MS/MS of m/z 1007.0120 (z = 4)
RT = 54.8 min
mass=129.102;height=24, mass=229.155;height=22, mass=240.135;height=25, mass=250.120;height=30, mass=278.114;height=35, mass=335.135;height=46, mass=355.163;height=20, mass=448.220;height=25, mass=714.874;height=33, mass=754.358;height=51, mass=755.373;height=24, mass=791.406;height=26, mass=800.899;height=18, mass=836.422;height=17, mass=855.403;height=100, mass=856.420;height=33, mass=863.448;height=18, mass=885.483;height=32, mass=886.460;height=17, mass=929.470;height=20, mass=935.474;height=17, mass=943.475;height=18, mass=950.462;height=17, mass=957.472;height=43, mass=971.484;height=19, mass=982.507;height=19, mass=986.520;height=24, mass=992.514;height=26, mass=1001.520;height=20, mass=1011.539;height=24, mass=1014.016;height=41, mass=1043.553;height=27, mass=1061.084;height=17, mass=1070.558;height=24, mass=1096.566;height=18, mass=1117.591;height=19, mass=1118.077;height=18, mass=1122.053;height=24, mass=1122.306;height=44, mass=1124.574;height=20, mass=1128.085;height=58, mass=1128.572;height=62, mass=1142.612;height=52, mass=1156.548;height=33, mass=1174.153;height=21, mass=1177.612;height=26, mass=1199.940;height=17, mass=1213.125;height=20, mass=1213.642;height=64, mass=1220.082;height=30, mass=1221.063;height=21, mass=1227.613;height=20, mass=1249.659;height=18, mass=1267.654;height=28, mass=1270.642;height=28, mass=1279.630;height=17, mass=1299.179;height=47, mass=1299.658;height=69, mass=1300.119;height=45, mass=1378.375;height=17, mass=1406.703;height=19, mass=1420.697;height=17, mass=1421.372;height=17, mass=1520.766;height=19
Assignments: 754.358 -> y6 | 855.403 -> y7 +T | 1156.548 -> y10 +STI | 1227.613 -> y11 +A | 863.448 -> y16 2+ | 957.472 -> y18 2+ +GM | 1014.016 -> y19 2+ +I | 1070.558 -> y20 2+ +I | 1128.085 -> y21 2+ +D | 1177.612 -> y22 2+ +V | 1213.125 -> y23 2+ +A | 1270.642 -> y24 2+ +D | 1406.703 -> y27 2+ +NTG | 885.483 -> b9 | 986.520 -> b10 +T | 1043.553 -> b11 +G | 1142.612 -> b12 +V | 1213.642 -> b13 +A | 714.874 -> b15 2+ +NT | 800.899 -> b17 2+ +GD | 836.422 -> b18 2+ +A | 943.475 -> b20 2+ +VD | 791.406 -> y7-CH4SO | 950.462 -> y8-H2O | 240.135 -> b3-H2O | 1520.766 -> b32-NH3 2+
Assignment: GTVATGRIETGVANTGDAVDIIGMGAEKLASTITGVEM[+15.9949]FR
Posterior probability: 0.90
PTMs: oxidation on M38 | Matched intensity: 46% | Cleavages seen: 18 of 39

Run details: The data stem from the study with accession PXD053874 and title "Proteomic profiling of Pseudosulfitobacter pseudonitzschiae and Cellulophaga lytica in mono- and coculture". Species listed for the study: Cellulophaga lytica and Pseudosulfitobacter pseudonitzschiae. Conditions of this sample: material: cells from agar colonies; medium: RMAR agar (1.2% agar). Peptides were generated by digestion with trypsin. The peptide ions were fragmented by HCD; the mass spectrometer was Orbitrap Exploris 480.